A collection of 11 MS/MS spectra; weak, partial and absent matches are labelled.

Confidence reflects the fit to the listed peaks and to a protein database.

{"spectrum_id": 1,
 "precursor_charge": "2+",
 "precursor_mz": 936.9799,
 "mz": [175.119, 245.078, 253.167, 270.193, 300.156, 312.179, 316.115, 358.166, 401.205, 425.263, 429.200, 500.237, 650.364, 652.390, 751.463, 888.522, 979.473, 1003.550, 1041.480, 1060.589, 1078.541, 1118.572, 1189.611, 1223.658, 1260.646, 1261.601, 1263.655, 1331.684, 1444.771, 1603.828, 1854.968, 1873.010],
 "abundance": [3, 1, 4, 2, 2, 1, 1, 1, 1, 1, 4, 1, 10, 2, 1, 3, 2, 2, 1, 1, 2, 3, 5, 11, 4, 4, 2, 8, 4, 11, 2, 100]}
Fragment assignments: 175.119 = y1; 312.179 = y2; 425.263 = y3; 652.390 = y5; 751.463 = y6; 888.522 = y7; 1003.550 = y8; 1118.572 = y9; 1189.611 = y10; 1260.646 = y11; 1331.684 = y12; 1444.771 = y13; 300.156 = b3; 429.200 = b4; 401.205 = a4; 316.115 = int ADE
Peptide call: IADELAAADDHVQVLHR - 99%
Share of listed intensity explained: 23%
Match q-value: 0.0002
Organism: Streptomyces rimosus

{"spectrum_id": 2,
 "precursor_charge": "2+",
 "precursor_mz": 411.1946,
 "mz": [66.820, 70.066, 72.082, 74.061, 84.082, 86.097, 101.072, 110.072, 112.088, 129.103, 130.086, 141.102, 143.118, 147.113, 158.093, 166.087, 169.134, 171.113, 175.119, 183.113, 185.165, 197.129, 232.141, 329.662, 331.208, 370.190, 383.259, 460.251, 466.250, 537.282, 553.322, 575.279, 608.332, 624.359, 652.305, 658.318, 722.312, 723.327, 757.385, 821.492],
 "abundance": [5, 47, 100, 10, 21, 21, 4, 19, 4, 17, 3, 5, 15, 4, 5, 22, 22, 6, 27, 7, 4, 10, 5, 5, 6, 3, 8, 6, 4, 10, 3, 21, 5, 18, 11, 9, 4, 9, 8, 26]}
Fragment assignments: 175.119 = y1; 232.141 = y2; 331.208 = y3; 460.251 = y4; 575.279 = y5; 722.312 = y6; 158.093 = y1-NH3; 658.318 = y6-CH4SO; 183.113 = b2-CH4SO; 72.082 = imm(V); 112.088 = imm(R-NH3)
Peptide call: VM[Oxidation]DEVGR - 99%
Share of listed intensity explained: 36%
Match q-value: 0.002
Organism: Streptomyces rimosus

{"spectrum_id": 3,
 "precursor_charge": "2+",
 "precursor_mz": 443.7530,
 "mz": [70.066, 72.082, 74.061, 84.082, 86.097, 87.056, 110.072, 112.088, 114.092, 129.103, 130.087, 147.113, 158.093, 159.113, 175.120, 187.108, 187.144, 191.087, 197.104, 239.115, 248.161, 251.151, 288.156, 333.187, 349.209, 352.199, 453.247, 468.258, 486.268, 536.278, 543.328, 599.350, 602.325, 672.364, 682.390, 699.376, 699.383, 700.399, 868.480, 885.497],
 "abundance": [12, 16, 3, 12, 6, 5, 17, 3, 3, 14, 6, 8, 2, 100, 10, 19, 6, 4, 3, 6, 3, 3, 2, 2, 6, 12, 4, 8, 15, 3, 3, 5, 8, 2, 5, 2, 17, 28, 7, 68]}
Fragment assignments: 147.113 = y1; 248.161 = y2; 349.209 = y3; 486.268 = y4; 599.350 = y5; 700.399 = y6; 187.108 = b2; 288.156 = b3; 129.103 = y1-H2O; 130.087 = y1-NH3; 468.258 = y4-H2O; 682.390 = y6-H2O; 159.113 = a2; 239.115 = int HT; 251.151 = int IH; 352.199 = int TIH; 453.247 = int TIHT; 72.082 = imm(V); 74.061 = imm(T); 84.082 = imm(K-NH3); 86.097 = imm(L/I); 110.072 = imm(H)
Peptide call: SVTIHTTK - 99%
Share of listed intensity explained: 65%
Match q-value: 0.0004
Organism: Streptomyces rimosus

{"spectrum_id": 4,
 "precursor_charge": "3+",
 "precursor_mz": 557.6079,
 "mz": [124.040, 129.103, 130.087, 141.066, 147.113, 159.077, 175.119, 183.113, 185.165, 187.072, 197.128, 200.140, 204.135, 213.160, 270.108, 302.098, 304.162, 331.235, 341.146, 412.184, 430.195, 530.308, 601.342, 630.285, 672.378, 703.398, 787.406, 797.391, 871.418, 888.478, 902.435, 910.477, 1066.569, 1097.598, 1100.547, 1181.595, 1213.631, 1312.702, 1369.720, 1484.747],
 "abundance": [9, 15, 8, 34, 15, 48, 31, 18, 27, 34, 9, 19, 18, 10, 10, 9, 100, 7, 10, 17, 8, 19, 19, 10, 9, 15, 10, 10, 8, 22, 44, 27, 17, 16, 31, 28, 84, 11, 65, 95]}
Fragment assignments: 175.119 = y1; 304.162 = y2; 630.285 = y5; 1100.547 = y9; 1213.631 = y10; 1312.702 = y11; 1369.720 = y12; 1484.747 = y13; 187.072 = b2; 302.098 = b3; 159.077 = a2; 185.165 = int VI-CO; 213.160 = int VI
Peptide call: GEDGVINVTRPNDER - 99%
Share of listed intensity explained: 56%
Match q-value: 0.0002
Organism: Streptomyces rimosus

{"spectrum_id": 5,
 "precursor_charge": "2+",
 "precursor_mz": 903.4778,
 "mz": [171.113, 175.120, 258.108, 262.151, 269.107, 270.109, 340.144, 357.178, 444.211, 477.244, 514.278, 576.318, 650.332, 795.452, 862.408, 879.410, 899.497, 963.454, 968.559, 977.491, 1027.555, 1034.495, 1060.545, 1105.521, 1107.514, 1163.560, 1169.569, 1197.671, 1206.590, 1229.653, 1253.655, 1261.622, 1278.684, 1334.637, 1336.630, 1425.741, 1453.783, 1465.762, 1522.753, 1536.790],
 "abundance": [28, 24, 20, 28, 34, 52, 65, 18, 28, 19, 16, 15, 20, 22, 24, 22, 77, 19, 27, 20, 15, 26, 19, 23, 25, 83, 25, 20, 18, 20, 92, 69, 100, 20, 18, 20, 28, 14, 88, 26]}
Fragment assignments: 175.120 = y1; 262.151 = y2; 899.497 = y8; 1027.555 = y9; 514.278 = y9++; 1253.655 = y11; 1522.753 = y14; 171.113 = b2; 270.109 = int PGD
Peptide call: VALPGDPEQPVQVVDSR - 90%
Share of listed intensity explained: 32%
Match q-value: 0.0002
Organism: Streptomyces rimosus

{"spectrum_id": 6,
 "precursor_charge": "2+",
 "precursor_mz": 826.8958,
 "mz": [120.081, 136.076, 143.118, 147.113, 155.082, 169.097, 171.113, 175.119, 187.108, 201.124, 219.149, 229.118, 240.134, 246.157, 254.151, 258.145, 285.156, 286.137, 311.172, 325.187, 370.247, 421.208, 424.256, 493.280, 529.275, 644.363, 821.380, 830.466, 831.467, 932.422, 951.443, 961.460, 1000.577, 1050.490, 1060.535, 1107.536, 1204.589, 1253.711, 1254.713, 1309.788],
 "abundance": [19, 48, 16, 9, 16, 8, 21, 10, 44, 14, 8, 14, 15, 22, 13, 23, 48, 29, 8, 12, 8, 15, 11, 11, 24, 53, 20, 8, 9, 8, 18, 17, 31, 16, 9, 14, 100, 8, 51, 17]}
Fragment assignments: 147.113 = y1; 961.460 = y8; 1060.535 = y9; 201.124 = y2-NH3; 120.081 = imm(F)
Peptide call: AESGFTVWAEELDAK - 60%

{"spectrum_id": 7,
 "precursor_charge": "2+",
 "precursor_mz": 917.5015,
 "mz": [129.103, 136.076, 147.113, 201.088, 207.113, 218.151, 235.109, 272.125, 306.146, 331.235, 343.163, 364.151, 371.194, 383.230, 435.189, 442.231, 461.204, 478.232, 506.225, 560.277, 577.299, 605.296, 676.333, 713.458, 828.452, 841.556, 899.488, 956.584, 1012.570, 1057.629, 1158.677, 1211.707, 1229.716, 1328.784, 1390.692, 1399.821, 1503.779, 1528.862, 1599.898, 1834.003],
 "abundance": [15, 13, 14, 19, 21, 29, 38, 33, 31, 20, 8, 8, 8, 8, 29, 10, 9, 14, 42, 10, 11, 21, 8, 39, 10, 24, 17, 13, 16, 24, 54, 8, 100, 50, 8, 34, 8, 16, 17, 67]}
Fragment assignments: 147.113 = y1; 218.151 = y2; 331.235 = y3; 713.458 = y7; 841.556 = y8; 956.584 = y9; 1057.629 = y10; 1158.677 = y11; 1229.716 = y12; 1328.784 = y13; 1399.821 = y14; 1528.862 = y15; 1599.898 = y16; 235.109 = b2; 306.146 = b3; 435.189 = b4; 506.225 = b5; 605.296 = b6; 676.333 = b7; 1390.692 = b14; 1503.779 = b15; 129.103 = y1-H2O; 1211.707 = y12-H2O; 207.113 = a2; 478.232 = a5; 577.299 = a6; 1834.003 = parent; 201.088 = int AE; 272.125 = int AEA; 364.151 = int YAE; 371.194 = int AEAV; 383.230 = int PTAI; 442.231 = int TDKP; 136.076 = imm(Y)
Peptide call: AYAEAVATTDKPTAIIAK - 99%
Share of listed intensity explained: 92%
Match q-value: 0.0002
Organism: Streptomyces rimosus

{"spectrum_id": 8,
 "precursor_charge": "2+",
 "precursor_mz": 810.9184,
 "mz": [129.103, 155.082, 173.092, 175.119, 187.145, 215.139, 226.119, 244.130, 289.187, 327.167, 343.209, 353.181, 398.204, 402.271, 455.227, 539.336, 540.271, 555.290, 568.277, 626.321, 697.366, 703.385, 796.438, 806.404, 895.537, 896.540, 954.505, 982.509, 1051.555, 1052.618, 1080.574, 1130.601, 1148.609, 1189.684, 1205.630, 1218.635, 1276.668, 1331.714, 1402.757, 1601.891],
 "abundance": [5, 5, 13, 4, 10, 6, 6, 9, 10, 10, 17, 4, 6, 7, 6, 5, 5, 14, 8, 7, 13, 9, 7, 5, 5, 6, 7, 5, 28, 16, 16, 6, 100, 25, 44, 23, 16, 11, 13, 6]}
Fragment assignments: 175.119 = y1; 343.209 = y3; 555.290 = y5; 626.321 = y6; 697.366 = y7; 796.438 = y8; 954.505 = y10; 1051.555 = y11; 1148.609 = y12; 1205.630 = y13; 1276.668 = y14; 173.092 = b2; 244.130 = b3; 1130.601 = y12-H2O; 155.082 = b2-H2O; 226.119 = b3-H2O; 327.167 = b4-H2O; 398.204 = b5-H2O; 455.227 = b6-H2O; 353.181 = int PPGT
Peptide call: TAATAGPPGTVAAPDAPR - 99%
Share of listed intensity explained: 62%
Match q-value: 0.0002
Organism: Streptomyces rimosus

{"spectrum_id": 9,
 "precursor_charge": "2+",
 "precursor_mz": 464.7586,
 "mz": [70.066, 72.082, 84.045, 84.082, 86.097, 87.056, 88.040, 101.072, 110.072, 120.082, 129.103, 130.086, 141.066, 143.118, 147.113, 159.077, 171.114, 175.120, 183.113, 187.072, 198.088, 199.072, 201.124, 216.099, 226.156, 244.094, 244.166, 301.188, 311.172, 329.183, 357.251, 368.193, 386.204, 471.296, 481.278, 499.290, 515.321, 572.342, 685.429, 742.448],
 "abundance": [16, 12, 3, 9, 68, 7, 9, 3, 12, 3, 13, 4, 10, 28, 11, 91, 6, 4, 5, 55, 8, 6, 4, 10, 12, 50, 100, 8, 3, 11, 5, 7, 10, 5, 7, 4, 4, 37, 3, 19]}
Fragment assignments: 147.113 = y1; 244.166 = y2; 357.251 = y3; 515.321 = y5; 572.342 = y6; 685.429 = y7; 742.448 = y8; 187.072 = b2; 244.094 = b3; 129.103 = y1-H2O; 130.086 = y1-NH3; 226.156 = y2-H2O; 88.040 = a1; 159.077 = a2; 216.099 = a3; 143.118 = int GL-CO; 171.114 = int GL; 329.183 = int LGSA; 70.066 = imm(P); 84.082 = imm(K-NH3); 86.097 = imm(L/I)
Peptide call: DAGLGSAIPK - 99%
Share of listed intensity explained: 82%
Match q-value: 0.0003
Organism: Streptomyces rimosus

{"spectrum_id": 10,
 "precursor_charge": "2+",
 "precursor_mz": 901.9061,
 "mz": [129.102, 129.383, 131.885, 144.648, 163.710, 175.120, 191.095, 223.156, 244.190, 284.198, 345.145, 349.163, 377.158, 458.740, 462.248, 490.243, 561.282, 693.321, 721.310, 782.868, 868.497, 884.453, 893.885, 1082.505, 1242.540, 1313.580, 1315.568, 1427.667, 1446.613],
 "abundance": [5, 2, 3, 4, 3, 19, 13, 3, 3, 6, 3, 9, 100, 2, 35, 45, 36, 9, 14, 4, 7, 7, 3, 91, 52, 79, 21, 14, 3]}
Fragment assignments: 175.120 = y1; 1082.505 = y9; 1242.540 = y10; 1313.580 = y11; 377.158 = b3; 490.243 = b4; 561.282 = b5; 721.310 = b6; 349.163 = a3; 462.248 = a4; 693.321 = a6
Peptide call: [Gln->pyro-Glu]-QQHIAC[Carbamidomethyl]PSC[Carbamidomethyl]GTYNKR - 90%
Share of listed intensity explained: 82%
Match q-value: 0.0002
Organism: Streptomyces rimosus

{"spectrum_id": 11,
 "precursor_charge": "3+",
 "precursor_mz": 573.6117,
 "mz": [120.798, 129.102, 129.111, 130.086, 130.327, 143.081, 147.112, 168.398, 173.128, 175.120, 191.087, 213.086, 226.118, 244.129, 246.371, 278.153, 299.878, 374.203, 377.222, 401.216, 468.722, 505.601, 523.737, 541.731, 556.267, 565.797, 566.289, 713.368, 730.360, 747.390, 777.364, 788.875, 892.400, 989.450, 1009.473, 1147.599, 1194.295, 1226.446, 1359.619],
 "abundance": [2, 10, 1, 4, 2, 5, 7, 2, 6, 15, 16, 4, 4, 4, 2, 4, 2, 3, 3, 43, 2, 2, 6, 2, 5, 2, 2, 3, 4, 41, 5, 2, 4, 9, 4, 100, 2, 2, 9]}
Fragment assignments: 147.112 = y1; 278.153 = y2; 377.222 = y3; 713.368 = y6; 788.875 = y13++; 143.081 = b2; 244.129 = b3; 129.102 = y1-H2O; 130.086 = y1-NH3; 226.118 = b3-H2O
Peptide call: AATVQTHC[Carbamidomethyl]HQHAVMK - 90%
Share of listed intensity explained: 13%
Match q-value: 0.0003
Organism: Streptomyces rimosus

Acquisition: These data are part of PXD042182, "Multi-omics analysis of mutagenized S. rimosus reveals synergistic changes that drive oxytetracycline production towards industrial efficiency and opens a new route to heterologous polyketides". Sampled organism(s): Streptomyces rimosus subsp. rimosus. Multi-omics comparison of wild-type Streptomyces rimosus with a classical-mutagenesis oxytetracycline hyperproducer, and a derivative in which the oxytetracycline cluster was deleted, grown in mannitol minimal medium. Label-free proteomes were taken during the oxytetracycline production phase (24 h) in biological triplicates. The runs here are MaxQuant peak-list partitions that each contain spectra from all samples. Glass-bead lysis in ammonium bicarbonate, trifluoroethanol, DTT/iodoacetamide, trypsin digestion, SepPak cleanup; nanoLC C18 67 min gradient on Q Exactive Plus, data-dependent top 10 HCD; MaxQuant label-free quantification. Peptides were produced with trypsin as the protease. These are deconvoluted peaks, so an ion of higher charge, the precursor included, can appear at its 1+ m/z.